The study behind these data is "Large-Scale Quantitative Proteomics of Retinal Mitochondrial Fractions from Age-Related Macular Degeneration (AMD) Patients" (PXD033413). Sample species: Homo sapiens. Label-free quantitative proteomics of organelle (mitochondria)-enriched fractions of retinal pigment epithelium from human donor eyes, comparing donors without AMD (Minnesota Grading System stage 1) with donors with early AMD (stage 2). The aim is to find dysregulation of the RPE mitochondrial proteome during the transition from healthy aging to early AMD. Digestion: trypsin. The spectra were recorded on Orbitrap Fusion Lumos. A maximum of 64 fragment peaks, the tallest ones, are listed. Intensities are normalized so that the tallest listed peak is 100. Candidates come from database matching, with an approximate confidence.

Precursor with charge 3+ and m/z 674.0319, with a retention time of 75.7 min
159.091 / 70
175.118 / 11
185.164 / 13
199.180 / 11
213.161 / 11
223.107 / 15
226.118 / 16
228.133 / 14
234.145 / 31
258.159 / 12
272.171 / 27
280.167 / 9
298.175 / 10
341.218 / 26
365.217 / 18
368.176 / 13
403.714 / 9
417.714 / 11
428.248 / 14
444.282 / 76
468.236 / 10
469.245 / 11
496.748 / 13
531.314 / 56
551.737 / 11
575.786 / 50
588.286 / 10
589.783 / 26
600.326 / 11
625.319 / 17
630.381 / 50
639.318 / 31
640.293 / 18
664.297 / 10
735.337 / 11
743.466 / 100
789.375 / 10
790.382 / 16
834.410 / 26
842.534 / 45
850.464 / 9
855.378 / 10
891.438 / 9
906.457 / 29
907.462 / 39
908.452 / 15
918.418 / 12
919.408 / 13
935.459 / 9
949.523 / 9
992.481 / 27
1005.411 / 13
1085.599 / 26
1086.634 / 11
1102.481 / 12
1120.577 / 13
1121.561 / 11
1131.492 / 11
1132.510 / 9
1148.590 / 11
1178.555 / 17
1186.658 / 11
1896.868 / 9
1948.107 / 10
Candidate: GGPEKHEVTGWVLVSPLSK
Probability correct: 99%
Modified residues: none | Chemical formula: C92H146N24O27 | Calculated monoisotopic mass: 2019.0789 Da | Precursor error: -2.5 ppm | Matched intensity: 58% | Cleavages seen: 11 of 18 | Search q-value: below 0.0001 | Source protein: Insulin-like growth factor-binding protein 7 (IGFBP7, Q16270) | Organism: Homo sapiens | Observed mass: 2019.074 Da
Marked peaks: 743.466 is y(7), 444.282 is y(4), 159.091 is imm(W), 531.314 is y(5), 630.381 is y(6), 842.534 is y(8), 907.462 is a(9), 234.145 is y(2), 639.318 is b(12)++, 992.481 is b(10), 834.410 is b(8), 589.783 is b(11)++, 1178.555 is b(11), 226.118 is b(5)-H2O++, 496.748 is b(10)++, 368.176 is b(7)++, 185.164 is internal VL-CO, 469.245 is b(5), 213.161 is internal VL, 417.714 is b(8)++, 735.337 is b(7), 468.236 is b(9)++, 298.175 is internal SPL, 588.286 is b(6)-H2O, 280.167 is internal SPL-H2O, 935.459 is b(9)